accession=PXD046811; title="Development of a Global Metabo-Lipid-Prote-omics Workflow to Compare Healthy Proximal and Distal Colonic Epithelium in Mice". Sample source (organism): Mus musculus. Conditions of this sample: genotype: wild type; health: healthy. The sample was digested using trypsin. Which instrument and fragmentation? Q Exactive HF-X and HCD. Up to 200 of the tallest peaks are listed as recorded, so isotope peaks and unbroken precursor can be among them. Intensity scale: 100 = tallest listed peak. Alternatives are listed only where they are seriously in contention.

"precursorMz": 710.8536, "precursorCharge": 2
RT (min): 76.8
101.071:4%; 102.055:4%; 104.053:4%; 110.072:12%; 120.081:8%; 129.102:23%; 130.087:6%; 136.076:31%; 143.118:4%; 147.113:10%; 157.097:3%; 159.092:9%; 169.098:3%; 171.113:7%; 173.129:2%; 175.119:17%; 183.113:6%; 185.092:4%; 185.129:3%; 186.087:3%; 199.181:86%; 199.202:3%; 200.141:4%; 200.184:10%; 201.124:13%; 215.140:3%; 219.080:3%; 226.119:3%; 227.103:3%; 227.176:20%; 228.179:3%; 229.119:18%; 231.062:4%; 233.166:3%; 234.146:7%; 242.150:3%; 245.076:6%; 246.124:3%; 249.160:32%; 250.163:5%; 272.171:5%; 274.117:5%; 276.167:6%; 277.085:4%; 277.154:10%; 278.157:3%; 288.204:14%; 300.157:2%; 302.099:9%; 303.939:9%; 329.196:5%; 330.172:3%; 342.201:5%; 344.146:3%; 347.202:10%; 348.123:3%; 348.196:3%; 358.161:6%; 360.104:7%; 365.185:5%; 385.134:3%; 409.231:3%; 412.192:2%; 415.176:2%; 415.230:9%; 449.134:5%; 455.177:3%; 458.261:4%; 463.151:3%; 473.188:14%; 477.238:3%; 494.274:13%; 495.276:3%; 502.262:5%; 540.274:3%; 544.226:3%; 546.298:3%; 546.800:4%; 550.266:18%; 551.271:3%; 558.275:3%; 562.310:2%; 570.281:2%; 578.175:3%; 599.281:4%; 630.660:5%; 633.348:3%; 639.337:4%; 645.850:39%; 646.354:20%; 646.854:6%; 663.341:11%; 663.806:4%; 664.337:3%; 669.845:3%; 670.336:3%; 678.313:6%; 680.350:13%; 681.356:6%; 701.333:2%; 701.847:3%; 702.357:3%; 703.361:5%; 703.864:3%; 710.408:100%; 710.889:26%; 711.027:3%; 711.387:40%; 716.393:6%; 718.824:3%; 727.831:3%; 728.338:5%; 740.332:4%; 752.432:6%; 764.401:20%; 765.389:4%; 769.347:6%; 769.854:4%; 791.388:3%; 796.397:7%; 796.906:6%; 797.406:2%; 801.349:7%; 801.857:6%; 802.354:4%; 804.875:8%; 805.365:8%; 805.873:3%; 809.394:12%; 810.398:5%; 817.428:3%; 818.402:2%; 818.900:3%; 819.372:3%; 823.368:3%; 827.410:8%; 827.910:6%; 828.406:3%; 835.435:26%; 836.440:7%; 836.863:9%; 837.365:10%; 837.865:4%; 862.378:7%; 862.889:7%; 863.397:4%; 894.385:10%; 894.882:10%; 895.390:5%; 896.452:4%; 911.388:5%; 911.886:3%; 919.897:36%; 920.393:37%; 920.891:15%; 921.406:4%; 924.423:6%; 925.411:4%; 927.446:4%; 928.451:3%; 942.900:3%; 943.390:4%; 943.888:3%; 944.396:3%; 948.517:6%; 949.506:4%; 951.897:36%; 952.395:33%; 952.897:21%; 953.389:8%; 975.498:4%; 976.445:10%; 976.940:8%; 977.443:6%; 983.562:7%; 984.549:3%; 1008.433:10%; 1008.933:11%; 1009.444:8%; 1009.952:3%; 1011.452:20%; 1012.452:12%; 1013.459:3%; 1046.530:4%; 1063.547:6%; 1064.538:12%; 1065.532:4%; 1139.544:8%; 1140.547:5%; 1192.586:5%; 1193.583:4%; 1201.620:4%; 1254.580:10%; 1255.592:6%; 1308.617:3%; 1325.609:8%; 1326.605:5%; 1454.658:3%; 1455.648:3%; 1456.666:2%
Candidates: {"LDEDLATLGQMSK": "almost certain"}
PTMs: none | Molecular formula: C59H101N15O23S | Calculated mass: 1419.6915 Da | Error: +0.8 ppm | Cleavages seen: 9 of 12 | Protein match: Rho guanine nucleotide exchange factor 17 (Arhgef17, Q80U35) | Residues: 1373-1385 | Protein's organism: Mus musculus | Precursor neutral mass: 1419.693 Da | Order not shown by the fragments: L1-D2, T7-L8, G9-Q10
Peak identities:
m/z 147.113: y1
m/z 234.146: y2
m/z 365.185: y3
m/z 550.266: y5
m/z 764.401: y7
m/z 835.435: y8
m/z 948.517: y9
m/z 1063.547: y10
m/z 1192.586: y11
m/z 229.119: b2
m/z 358.161: b3
m/z 473.188: b4
m/z 129.102: y1-H2O
m/z 130.087: y1-NH3
m/z 817.428: y8-H2O
m/z 818.402: y8-NH3
m/z 455.177: b4-H2O
m/z 201.124: a2
m/z 701.847: prec-H2O++
m/z 101.071: imm. Q
m/z 102.055: imm. E
m/z 104.053: imm. M
m/z 551.271: y5 iso1
m/z 836.440: y8 iso1
m/z 1193.583: y11 iso1
Likely interfering peptide: LLDDAM(ox)EADKSDEWFATR, charge 3, m/z 710.32; its peaks: y1 175.119, b2 227.176, y2 276.167, b3 342.201, y3 347.202, y4 494.274, y5 680.350, y6 809.394, y7 924.423, y8 1011.452, y9 1139.544, y10 1254.580, y11 1325.609, y12 1454.658